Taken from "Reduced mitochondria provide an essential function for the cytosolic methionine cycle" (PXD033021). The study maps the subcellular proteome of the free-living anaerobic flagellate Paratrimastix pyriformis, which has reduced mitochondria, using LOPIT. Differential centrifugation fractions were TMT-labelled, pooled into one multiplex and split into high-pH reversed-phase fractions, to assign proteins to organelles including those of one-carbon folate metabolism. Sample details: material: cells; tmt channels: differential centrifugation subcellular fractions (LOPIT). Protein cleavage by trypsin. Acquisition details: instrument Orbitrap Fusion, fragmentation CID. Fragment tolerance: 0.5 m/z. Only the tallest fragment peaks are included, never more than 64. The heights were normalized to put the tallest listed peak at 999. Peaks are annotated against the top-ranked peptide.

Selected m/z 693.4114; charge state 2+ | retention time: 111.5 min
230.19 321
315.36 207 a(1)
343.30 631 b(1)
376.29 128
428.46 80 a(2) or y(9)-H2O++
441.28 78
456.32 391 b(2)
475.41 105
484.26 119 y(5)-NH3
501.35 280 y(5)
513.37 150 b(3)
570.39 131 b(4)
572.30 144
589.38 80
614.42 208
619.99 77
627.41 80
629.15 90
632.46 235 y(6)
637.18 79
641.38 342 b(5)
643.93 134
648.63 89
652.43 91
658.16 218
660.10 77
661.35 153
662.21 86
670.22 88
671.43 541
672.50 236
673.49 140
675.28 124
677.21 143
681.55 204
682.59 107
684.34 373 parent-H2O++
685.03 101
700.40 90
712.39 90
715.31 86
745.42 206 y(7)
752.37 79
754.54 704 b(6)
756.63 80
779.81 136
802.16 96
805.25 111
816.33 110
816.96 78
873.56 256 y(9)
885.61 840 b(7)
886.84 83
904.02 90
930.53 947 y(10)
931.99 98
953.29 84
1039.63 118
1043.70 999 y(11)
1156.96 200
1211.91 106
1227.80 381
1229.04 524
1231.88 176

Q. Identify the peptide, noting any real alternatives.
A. [TMT6plex]-LLGGALMPTAGR
Conf.: 99%
Runners-up: -

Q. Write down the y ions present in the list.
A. y5, y6, y7, y9, y10 and y11.

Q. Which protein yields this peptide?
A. protein disulfide-isomerase (PAPYR_5846, A0ABQ8UI21), residues 252 to 263.